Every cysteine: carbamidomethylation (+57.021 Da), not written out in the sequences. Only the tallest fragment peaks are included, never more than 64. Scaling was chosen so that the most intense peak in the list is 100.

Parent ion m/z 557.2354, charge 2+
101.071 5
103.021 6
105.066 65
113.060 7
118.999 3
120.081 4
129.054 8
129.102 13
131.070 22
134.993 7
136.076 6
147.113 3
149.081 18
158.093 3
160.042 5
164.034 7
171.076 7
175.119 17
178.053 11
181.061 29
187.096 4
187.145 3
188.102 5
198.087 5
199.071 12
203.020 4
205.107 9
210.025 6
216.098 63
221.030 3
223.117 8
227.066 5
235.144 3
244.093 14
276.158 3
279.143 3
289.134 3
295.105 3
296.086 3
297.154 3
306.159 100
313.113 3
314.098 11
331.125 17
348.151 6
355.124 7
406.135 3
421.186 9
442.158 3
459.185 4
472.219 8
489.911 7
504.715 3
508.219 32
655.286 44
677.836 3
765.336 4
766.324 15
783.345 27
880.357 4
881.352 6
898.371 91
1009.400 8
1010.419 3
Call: SQDQFSDMR [very strong, 99%]
Chemical formula: C44H68N14O18S | Monoisotopic mass: 1112.4557 Da | Mass error: +0.5 ppm | Bonds covered: 7 of 8 | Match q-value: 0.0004 | Organism: Homo sapiens | Order taken from the database: S1-Q2
Peak assignments: Imm-Q = 101.071 | Imm-F = 120.081 | y(1)-NH3 = 158.093 | y(1) = 175.119 | a(2) = 188.102 | b(2)-H2O = 198.087 | b(2)-NH3 = 199.071 | b(2) = 216.098 | int. QD = 244.093 | y(2)-NH3 = 289.134 | y(2) = 306.159 | b(3)-H2O = 313.113 | b(3)-NH3 = 314.098 | b(3) = 331.125 | y(3) = 421.186 | b(4)-NH3 = 442.158 | b(4) = 459.185 | y(8)-H2O++ = 504.715 | y(4) = 508.219 | y(5) = 655.286 | y(6)-H2O = 765.336 | y(6)-NH3 = 766.324 | y(6) = 783.345 | y(7)-H2O = 880.357 | y(7)-NH3 = 881.352 | y(7) = 898.371 | y(8)-NH3 = 1009.400

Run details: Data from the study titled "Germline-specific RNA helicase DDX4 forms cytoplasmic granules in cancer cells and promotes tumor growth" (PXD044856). The sample was taken from Homo sapiens. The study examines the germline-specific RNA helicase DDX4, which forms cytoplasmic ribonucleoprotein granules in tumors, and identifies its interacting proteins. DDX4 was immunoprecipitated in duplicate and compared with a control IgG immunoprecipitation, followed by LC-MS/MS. The sample: treatment: control IgG immunoprecipitation; extract: immunoprecipitate. Cleavage enzyme: trypsin. The instrument was LTQ Orbitrap Elite, and the fragmentation method was HCD.